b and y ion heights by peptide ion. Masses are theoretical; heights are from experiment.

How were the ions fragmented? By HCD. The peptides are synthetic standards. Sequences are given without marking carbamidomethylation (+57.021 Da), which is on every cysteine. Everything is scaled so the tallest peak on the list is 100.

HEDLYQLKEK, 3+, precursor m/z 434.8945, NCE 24
147.113 ... 37 y1
259.171 ... 7 y4++
267.109 ... 12 b2
276.155 ... 7 y2
323.200 ... 8 y5++
329.645 ... 11 b5++
382.136 ... 23 b3
393.674 ... 7 b6++
404.250 ... 17 y3
404.732 ... 17 y6++
461.274 ... 16 y7++
495.220 ... 100 b4
517.334 ... 51 y4
518.787 ... 19 y8++
578.785 ... 31 b9++
583.309 ... 24 y9++
645.393 ... 27 y5
658.283 ... 38 b5
786.342 ... 10 b6

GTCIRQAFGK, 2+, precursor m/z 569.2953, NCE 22
147.113 ... 46 y1
159.076 ... 10 b2
204.134 ... 100 y2
319.107 ... 17 b3
351.203 ... 48 y3
490.261 ... 48 y8++
496.243 ... 8 b9++
540.785 ... 20 y9++
550.298 ... 15 y5
706.399 ... 24 y6
787.388 ... 40 b7
819.484 ... 14 y7
934.456 ... 79 b8
979.514 ... 8 y8
991.478 ... 42 b9

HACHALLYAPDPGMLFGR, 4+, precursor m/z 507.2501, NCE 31
175.119 ... 12 y1
190.108 ... 1 y3++
209.103 ... 4 b2
232.140 ... 15 y2
246.650 ... 5 y4++
253.600 ... 8 b4++
289.119 ... 31 b5++
312.170 ... 1 y5++
345.661 ... 64 b6++
369.134 ... 3 b3
379.209 ... 79 y3
389.207 ... 75 y7++
402.203 ... 100 b7++
449.549 ... 1 b12+++
468.556 ... 1 b13+++
483.734 ... 78 b8++
492.293 ... 86 y4
495.247 ... 1 y9++
506.193 ... 6 b4
512.236 ... 1 b14+++
519.253 ... 66 b9++
567.779 ... 1 b10++
577.230 ... 15 b5
623.333 ... 46 y5
625.293 ... 24 b11++
673.819 ... 2 b12++
680.355 ... 78 y6
690.314 ... 28 b6
702.330 ... 13 b13++
767.850 ... 1 b14++
777.408 ... 54 y7
803.398 ... 35 b7
892.435 ... 3 y8
966.461 ... 19 b8
989.487 ... 1 y9
1037.499 ... 24 b9
1249.578 ... 3 b11
1403.652 ... 1 b13